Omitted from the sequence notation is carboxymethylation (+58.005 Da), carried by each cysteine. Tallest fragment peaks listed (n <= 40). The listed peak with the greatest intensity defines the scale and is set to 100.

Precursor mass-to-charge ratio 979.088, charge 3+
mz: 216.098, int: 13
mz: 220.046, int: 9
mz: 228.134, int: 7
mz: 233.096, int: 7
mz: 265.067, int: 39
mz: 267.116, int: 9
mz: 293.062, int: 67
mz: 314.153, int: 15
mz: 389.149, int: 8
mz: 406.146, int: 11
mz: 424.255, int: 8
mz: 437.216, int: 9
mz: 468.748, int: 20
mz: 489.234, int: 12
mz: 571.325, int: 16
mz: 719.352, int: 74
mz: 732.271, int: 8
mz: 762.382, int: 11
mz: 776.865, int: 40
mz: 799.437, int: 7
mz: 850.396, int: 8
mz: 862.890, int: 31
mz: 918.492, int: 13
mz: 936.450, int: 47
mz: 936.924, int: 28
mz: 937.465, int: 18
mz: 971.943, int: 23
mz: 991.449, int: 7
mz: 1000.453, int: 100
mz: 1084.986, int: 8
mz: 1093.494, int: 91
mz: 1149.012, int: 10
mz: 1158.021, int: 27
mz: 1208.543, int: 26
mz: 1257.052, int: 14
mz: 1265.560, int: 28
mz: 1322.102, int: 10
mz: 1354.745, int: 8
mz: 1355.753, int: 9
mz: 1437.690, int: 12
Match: MCINTEWGAFGDDGSLEDIRTEFDR (confidence 0.99)
Modified residues: only the fixed ones
Chemical formula: C124H183N33O46S2
Monoisotopic mass: 2934.2436 Da
Intensity explained: 75%
Bond coverage: 12 of 24
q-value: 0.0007
Residues whose order the peaks leave open: M1-C2, A9-F10, G11-D12, G14-D18, I19-E22, F23-R25
Labelled peaks: y3+ = 437.216; y7++ = 468.748; y12+ = 1437.690; y12++ = 719.352; y13++ = 776.865; y15++ = 862.890; y17++ = 971.943; y18++ = 1000.453; y19++ = 1093.494; y20++ = 1158.021; y21++ = 1208.543; y22++ = 1265.560; y23++ = 1322.102; b2+ = 293.062; b3+ = 406.146; y18-H2O++ = 991.449; y19-NH3++ = 1084.986; y20-H2O++ = 1149.012; y22-NH3++ = 1257.052; b6-H2O+ = 732.271; a2+ = 265.067; int(NT) = 216.098; int(IN) = 228.134; int(CIN) = 389.149

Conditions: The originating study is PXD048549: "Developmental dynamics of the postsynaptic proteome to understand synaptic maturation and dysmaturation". Species listed for the study: Callithrix jacchus and Mus musculus. The study tracks how the protein composition of the postsynaptic density changes during brain development in mice (2 to 12 weeks) and common marmosets (0 to 24 months) using label-free proteomics of purified postsynaptic density fractions. This dataset holds a single marmoset brain run, so it supports no within-dataset comparison. Sample details: health: normal; time: adult; extract: postsynaptic density fraction. Proteins were cut into peptides with trypsin. For these measurements the instrument was Q Exactive HF-X and fragmentation was done by HCD.